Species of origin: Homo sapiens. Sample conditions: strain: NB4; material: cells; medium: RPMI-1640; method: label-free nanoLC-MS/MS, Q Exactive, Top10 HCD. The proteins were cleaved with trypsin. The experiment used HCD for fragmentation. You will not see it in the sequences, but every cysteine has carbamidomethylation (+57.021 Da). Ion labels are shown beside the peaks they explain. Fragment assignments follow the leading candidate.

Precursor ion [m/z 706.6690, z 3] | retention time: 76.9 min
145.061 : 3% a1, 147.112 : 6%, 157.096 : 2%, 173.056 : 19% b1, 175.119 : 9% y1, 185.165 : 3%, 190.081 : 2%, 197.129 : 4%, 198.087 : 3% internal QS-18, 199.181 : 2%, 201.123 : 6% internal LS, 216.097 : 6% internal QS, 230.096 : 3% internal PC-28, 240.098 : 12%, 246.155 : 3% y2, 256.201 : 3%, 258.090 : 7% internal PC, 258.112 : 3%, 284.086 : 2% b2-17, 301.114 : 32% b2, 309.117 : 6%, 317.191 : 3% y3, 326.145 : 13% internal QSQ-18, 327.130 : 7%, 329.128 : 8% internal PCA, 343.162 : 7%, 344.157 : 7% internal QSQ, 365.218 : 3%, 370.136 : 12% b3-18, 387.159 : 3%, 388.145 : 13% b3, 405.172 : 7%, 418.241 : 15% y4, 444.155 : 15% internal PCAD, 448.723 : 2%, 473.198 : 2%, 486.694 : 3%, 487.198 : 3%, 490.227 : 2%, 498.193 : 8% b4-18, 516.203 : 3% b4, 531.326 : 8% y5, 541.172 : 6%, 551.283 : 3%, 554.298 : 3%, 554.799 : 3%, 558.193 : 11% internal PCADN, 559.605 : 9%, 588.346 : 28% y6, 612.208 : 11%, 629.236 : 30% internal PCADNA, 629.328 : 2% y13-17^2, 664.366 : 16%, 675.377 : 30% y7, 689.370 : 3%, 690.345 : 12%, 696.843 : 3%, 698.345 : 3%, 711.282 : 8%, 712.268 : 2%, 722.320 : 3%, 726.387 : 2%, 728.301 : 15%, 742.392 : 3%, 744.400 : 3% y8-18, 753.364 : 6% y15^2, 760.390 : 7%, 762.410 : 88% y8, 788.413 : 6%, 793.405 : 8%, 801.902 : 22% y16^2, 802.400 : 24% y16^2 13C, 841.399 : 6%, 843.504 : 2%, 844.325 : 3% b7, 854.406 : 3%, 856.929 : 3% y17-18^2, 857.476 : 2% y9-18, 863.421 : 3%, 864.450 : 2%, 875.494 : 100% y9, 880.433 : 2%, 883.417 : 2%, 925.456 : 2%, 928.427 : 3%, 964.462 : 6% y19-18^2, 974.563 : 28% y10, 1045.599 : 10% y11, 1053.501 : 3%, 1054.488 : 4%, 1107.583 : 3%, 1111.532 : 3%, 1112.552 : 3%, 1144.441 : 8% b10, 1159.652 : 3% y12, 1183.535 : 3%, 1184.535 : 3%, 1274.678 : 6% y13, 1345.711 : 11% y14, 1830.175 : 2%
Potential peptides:
1) (+43.01)-EQSQPCADNAVLSSGLTAAR: firm, 99%
Modified residues: carbamylation on the N-terminus
Molecular formula: C84H140N28O34S
Mass error: +2.1 ppm
Protein: Casein kinase II subunit alpha' (CSNK2A2, P19784)
Protein's organism: Homo sapiens
Observed mass: 2116.985 Da
Order not fixed by the main ion series: none